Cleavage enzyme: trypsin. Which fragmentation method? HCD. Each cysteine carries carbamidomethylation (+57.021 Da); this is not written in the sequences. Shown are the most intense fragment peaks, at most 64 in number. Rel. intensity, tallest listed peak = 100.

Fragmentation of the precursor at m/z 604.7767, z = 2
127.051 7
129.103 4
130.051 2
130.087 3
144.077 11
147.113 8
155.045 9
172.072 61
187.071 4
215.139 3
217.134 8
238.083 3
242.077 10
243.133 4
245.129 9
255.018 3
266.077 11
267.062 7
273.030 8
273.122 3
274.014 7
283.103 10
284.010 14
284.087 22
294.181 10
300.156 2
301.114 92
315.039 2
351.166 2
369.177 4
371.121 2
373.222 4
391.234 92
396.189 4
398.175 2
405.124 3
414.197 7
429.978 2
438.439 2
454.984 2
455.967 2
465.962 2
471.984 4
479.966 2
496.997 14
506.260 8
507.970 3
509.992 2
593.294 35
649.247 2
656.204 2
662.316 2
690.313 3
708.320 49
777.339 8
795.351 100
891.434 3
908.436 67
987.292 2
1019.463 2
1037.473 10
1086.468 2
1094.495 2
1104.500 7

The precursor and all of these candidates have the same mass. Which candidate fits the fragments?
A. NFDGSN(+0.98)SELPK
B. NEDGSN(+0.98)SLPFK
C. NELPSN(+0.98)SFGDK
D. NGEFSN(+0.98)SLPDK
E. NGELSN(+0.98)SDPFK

The answer is E, NGELSN(+0.98)SDPFK.

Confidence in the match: almost certain, 99%
Matched peaks:
147.113,y1
294.181,y2
391.234,y3
506.260,y4
593.294,y5
708.320,y6
795.351,y7
398.175,y7++
908.436,y8
1037.473,y9
1094.495,y10
172.072,b2
301.114,b3
414.197,b4
129.103,y1-H2O
130.087,y1-NH3
373.222,y3-H2O
690.313,y6-H2O
777.339,y7-H2O
1019.463,y9-H2O
155.045,b2-NH3
283.103,b3-H2O
284.087,b3-NH3
396.189,b4-H2O
144.077,a2
273.122,a3
187.071,internal GE
215.139,internal EL-CO
217.134,internal PF-CO
243.133,internal EL
245.129,internal PF
300.156,internal GEL
405.124,internal SN(+0.98)SD